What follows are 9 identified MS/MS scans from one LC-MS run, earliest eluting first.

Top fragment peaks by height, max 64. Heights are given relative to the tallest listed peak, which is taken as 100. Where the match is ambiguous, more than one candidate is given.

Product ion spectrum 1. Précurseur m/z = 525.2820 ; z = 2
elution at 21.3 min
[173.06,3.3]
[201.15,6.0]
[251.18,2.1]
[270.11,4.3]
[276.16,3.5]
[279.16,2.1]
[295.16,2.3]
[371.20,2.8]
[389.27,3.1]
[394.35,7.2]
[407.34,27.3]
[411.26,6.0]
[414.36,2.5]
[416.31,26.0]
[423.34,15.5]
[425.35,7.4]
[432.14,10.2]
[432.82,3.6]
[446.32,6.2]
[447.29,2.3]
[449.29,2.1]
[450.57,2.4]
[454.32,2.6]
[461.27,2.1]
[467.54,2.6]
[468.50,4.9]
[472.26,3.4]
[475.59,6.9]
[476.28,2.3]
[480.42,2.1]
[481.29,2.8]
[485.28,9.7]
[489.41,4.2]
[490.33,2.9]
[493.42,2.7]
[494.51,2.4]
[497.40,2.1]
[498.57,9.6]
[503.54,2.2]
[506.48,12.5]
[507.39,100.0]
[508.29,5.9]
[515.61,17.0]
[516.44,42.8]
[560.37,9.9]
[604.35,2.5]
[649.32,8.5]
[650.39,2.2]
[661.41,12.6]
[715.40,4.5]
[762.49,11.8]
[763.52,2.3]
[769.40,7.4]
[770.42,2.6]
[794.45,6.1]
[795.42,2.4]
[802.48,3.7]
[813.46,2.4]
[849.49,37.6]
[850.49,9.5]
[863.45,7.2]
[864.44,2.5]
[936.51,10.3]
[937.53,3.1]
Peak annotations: [(276.16, "y2 +TR"), (446.32, "y4 +GL"), (560.37, "y5 +N"), (661.41, "y6 +T"), (762.49, "y7 +T"), (849.49, "y8 +S"), (936.51, "y9 +S"), (201.15, "b2 +IS"), (490.33, "b5 +STT"), (604.35, "b6 +N"), (416.31, "y8-18(2+)"), (270.11, "b3-18"), (472.26, "b5-18"), (516.44, "precursor-18(2+)"), (447.29, "y4 iso1"), (763.52, "y7 iso1"), (850.49, "y8 iso1"), (937.53, "y9 iso1")]
Matches: {"ISSTTNGLTR": "almost certain, 99%"}
Backbone bonds with an ion: 7 of 9
Measured neutral mass: 1048.549 Da

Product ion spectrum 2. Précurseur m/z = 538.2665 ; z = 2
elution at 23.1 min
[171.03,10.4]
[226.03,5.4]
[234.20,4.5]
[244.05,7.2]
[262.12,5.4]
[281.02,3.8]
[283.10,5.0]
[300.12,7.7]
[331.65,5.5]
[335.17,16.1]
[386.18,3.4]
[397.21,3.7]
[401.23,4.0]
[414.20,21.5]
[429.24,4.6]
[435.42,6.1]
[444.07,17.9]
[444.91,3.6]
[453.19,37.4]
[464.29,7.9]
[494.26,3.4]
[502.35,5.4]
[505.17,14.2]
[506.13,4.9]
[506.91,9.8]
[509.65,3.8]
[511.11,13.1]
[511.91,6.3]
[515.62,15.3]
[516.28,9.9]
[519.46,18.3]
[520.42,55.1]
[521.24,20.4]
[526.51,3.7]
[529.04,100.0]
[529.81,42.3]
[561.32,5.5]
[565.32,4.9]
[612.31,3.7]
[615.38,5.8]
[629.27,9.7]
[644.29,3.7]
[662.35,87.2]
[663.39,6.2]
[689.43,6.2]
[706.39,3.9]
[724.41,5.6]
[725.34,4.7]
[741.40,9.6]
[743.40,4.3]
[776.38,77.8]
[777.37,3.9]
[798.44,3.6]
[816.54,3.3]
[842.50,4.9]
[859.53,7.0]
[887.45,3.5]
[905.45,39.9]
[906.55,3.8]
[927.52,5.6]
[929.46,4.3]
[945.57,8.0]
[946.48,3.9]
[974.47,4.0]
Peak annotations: [(234.20, "y2 +SK"), (335.17, "y3 +T"), (464.29, "y4 +E"), (565.32, "y5 +T"), (662.35, "y6 +P"), (331.65, "y6(2+)"), (776.38, "y7 +N"), (905.45, "y8 +E"), (453.19, "y8(2+)"), (171.03, "b2 +GL"), (300.12, "b3 +E"), (414.20, "b4 +N"), (511.11, "b5 +P"), (612.31, "b6 +T"), (741.40, "b7 +E"), (842.50, "b8 +T"), (929.46, "b9 +S"), (644.29, "y6-18"), (887.45, "y8-18"), (397.21, "b4-17"), (494.26, "b5-17"), (724.41, "b7-17"), (386.18, "a4"), (529.04, "precursor-18(2+)"), (663.39, "y6 iso1"), (777.37, "y7 iso1"), (906.55, "y8 iso1")]
Matches: {"GLENPTETSK": "almost certain, 99%"}
Backbone bonds with an ion: 8 of 9
Measured neutral mass: 1074.518 Da

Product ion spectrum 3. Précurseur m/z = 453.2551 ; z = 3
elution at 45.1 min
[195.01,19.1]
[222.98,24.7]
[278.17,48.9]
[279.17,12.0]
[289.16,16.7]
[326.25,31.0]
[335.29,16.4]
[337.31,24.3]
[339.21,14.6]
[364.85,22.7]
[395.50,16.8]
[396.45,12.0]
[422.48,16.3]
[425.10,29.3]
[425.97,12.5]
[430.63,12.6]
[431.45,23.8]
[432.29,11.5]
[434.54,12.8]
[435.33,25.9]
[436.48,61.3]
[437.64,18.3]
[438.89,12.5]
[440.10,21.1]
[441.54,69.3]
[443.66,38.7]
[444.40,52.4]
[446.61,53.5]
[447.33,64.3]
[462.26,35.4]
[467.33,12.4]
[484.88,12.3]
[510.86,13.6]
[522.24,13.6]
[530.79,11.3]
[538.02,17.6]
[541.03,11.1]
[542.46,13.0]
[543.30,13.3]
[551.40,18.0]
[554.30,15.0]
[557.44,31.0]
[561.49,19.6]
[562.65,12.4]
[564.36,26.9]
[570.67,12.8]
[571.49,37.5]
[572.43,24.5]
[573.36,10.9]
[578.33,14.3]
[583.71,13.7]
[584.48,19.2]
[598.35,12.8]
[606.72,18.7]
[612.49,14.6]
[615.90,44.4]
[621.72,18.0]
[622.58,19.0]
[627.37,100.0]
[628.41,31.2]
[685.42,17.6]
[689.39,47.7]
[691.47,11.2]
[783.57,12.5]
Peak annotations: [(278.17, "y2 +MK"), (462.26, "y4 +PS"), (689.39, "y6 +NI"), (431.45, "y8(2+) +TA"), (598.35, "b6"), (335.29, "b7(2+) +A"), (783.57, "b8 +N"), (541.03, "b11(2+) +IPS"), (326.25, "b7-18(2+)"), (447.33, "precursor-18(3+)")]
Matches: {"IVGVQTANIPSMK": "almost certain, 99%"}
Backbone bonds with an ion: 6 of 12
Measured neutral mass: 1356.743 Da

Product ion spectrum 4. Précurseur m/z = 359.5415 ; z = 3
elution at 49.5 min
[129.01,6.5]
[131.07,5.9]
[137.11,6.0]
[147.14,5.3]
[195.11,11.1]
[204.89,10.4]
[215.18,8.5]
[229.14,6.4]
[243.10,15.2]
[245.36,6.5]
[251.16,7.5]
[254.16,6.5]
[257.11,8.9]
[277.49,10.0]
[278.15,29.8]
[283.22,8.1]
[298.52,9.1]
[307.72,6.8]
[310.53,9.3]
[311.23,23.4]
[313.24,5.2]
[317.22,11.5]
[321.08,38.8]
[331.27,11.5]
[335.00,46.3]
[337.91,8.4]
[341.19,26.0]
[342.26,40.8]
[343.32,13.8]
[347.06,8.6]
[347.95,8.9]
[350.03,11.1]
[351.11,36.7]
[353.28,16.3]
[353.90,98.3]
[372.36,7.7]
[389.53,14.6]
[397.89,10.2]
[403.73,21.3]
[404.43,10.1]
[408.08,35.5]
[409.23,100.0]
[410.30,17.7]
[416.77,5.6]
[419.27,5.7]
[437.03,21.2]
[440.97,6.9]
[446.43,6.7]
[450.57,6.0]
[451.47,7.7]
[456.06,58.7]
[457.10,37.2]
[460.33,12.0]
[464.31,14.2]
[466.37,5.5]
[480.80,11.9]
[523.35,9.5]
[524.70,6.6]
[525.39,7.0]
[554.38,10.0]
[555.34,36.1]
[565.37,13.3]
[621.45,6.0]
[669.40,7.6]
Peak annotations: [(147.14, "y1 +K"), (408.08, "y3 +NF"), (621.45, "y5 +VN"), (311.23, "y5(2+)"), (456.06, "b4"), (555.34, "b5 +V"), (278.15, "b5(2+)"), (669.40, "b6 +N"), (335.00, "b6(2+)"), (129.01, "y1-18"), (353.90, "precursor-18(3+)")]
Matches: {"KDVIVNNFK": "highly likely, 90%"}
Backbone bonds with an ion: 4 of 8
Measured neutral mass: 1075.603 Da

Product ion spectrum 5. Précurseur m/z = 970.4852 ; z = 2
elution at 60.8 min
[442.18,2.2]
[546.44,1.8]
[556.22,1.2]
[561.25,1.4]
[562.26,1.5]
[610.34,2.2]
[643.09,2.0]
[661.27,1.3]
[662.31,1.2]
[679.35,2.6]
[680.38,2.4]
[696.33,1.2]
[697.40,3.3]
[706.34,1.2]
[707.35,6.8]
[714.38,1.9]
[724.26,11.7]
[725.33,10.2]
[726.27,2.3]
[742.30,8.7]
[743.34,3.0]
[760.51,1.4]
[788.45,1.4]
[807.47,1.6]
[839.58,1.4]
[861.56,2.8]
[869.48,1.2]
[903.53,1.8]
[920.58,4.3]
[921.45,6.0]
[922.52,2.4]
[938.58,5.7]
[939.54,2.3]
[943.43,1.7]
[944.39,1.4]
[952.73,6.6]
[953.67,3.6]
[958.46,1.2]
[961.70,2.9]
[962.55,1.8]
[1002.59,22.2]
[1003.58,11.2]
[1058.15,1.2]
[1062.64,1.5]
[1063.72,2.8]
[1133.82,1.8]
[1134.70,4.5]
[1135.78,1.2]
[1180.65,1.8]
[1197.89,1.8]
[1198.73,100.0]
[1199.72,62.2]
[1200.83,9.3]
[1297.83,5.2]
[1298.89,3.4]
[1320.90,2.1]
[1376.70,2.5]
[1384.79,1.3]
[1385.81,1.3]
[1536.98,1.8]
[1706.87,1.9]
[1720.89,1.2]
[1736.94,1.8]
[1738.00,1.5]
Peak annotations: [(1002.59, "y10"), (1198.73, "y12 +PV"), (1297.83, "y13 +V"), (442.18, "b3 +YYD"), (742.30, "b6 +NSV"), (938.58, "b8 +PV"), (724.26, "b6-18"), (920.58, "b8-18"), (921.45, "b8-17"), (961.70, "precursor-18(2+)"), (743.34, "b6 iso1"), (922.52, "b8-17 iso1"), (939.54, "b8 iso1"), (1003.58, "y10 iso1"), (1199.72, "y12 iso1"), (1298.89, "y13 iso1")]
Matches: {"YYDNSVPVPSATTDLLGK": "highly likely, 90%"}
Backbone bonds with an ion: 4 of 17
Measured neutral mass: 1938.956 Da

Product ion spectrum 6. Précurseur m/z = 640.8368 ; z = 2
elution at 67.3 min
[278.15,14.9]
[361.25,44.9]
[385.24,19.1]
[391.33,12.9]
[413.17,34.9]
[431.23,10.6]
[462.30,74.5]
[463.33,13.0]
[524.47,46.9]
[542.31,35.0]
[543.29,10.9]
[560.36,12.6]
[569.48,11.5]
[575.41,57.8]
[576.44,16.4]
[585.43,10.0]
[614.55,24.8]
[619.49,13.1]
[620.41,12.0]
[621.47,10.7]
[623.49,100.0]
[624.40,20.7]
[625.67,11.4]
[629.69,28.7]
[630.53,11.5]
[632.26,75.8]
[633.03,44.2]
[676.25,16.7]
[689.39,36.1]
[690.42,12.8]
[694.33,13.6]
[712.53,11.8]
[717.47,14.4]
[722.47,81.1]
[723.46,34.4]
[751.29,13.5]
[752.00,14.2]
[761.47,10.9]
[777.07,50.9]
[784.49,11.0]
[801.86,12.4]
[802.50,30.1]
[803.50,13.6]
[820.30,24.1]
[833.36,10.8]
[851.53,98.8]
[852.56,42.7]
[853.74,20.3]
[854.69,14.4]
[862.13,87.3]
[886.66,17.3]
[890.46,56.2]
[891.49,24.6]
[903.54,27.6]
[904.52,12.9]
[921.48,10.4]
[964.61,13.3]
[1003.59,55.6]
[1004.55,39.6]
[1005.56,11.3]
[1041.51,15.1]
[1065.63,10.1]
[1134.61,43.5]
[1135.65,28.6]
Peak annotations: [(278.15, "y2 +MK"), (391.33, "y3 +L"), (761.47, "b6"), (890.46, "b7 +E"), (1003.59, "b8 +L"), (1134.61, "b9 +M"), (632.26, "precursor-18(2+)"), (891.49, "b7 iso1"), (1004.55, "b8 iso1"), (1135.65, "b9 iso1")]
Matches: {"RDVLYNELMK": "highly likely, 90%"}
Backbone bonds with an ion: 4 of 9
Measured neutral mass: 1279.659 Da

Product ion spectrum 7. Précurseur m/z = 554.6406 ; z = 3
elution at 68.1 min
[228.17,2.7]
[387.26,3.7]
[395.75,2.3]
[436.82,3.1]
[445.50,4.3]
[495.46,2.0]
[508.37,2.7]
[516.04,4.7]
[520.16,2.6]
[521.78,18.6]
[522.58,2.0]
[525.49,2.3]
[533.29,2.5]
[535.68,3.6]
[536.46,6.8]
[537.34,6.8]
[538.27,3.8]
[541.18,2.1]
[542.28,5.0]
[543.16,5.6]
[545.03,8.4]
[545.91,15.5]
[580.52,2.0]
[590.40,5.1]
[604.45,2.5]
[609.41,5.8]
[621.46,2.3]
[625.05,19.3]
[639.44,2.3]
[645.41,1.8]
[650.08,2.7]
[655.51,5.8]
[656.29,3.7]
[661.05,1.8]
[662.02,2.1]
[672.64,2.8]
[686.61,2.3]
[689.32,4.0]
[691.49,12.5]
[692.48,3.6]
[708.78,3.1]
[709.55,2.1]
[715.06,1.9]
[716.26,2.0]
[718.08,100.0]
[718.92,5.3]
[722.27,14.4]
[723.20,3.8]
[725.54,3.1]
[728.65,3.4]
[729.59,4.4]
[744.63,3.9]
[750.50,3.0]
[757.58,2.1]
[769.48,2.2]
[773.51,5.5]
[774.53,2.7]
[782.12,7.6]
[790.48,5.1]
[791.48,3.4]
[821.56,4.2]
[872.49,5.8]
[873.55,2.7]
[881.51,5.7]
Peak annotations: [(604.45, "y5"), (691.49, "y6 +S"), (790.48, "y7 +V"), (625.05, "y11(2+)"), (718.08, "y13(2+) +GE"), (521.78, "y14(3+) +K"), (228.17, "b2 +VK"), (872.49, "b8"), (692.48, "y6 iso1"), (791.48, "y7 iso1"), (873.55, "b8 iso1")]
Matches: {"VKGEPFDVVSETVKK": "almost certain, 99%"}
Backbone bonds with an ion: 6 of 14
Measured neutral mass: 1660.900 Da

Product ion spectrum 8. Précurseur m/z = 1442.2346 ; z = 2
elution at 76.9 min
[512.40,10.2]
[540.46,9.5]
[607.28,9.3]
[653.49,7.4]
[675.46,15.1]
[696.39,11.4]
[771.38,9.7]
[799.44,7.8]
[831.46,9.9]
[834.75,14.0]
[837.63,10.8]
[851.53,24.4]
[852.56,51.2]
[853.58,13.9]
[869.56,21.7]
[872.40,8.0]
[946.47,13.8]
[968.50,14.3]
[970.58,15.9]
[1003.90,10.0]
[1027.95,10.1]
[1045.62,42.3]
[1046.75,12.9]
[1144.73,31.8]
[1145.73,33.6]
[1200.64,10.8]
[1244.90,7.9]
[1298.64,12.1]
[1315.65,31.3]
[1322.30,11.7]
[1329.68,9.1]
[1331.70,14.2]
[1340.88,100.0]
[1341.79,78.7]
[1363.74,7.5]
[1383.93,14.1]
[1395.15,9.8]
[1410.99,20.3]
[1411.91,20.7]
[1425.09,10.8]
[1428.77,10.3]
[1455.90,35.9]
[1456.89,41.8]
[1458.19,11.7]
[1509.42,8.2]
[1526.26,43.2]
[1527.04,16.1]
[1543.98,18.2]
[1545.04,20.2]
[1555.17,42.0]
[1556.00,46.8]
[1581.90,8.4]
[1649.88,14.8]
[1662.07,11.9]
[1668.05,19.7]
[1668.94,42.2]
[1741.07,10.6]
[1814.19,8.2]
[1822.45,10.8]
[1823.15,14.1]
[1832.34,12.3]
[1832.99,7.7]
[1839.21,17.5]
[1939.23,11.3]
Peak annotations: [(831.46, "y7"), (946.47, "y8 +D"), (1045.62, "y9 +V"), (1144.73, "y10 +V"), (1340.88, "y12 +PV"), (1455.90, "y13 +D"), (1555.17, "y14 +V"), (1668.05, "y15 +I"), (834.75, "y15(2+)"), (869.56, "b8"), (1329.68, "b12"), (1428.77, "b13 +V"), (1543.98, "b14 +D"), (1839.21, "b17 +PVV"), (540.46, "b5-17"), (851.53, "b8-18"), (852.56, "b8-17"), (1411.91, "b13-17"), (853.58, "b8-17 iso1"), (1046.75, "y9 iso1"), (1341.79, "y12 iso1"), (1545.04, "b14 iso1"), (1556.00, "y14 iso1")]
Matches: {"QIGEEVNVPSYIVDPVVVDELEDVAR": "highly likely, 90%"}
Backbone bonds with an ion: 9 of 25
Measured neutral mass: 2882.455 Da

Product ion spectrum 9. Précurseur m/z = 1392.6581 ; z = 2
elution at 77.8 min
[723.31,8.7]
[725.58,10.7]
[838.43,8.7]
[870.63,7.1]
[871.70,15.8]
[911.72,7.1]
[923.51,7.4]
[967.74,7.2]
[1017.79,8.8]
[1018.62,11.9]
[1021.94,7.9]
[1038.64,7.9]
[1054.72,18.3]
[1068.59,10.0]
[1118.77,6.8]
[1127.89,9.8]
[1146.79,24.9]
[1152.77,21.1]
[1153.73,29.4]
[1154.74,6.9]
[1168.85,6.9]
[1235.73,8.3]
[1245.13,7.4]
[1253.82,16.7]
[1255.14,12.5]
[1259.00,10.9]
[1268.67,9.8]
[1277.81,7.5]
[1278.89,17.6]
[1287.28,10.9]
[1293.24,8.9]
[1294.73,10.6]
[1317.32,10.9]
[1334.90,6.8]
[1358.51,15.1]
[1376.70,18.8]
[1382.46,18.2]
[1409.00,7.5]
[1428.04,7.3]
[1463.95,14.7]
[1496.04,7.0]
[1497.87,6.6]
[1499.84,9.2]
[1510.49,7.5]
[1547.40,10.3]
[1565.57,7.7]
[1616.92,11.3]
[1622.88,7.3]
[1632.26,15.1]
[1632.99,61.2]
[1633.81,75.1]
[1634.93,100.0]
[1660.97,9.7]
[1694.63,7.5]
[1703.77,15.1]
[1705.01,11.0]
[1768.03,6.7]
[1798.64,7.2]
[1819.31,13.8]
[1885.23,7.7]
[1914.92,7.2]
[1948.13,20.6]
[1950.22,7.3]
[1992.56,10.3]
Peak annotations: [(723.31, "y6"), (870.63, "y7 +F"), (1017.79, "y8 +F"), (1146.79, "y9 +E"), (1277.81, "y10 +M"), (1632.99, "y13 +PEE"), (1703.77, "y14 +A"), (725.58, "b6"), (838.43, "b7 +L"), (967.74, "b8 +E"), (1152.77, "b10 +NA"), (1768.03, "b15"), (1914.92, "b16 +F"), (1633.81, "y13 iso1")]
Matches: {"YVISYVLENAPEEMEFFNSFIDK": "highly likely, 90%"}
Backbone bonds with an ion: 10 of 22
Measured neutral mass: 2783.302 Da

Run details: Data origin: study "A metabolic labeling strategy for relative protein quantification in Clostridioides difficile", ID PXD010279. Derived from Clostridioides difficile 630. Sample details: strain: 630Δerm; material: cells; extract: cytosolic protein fraction; medium: brain heart infusion (BHI) complex medium; time: late exponential phase; internal standard: 15N-labelled cells grown on 15N-CDCM. The protease used was trypsin. Fragment spectra were generated by CID and measured on LTQ Orbitrap Velos. Expect fragment mass errors of up to 0.5 m/z.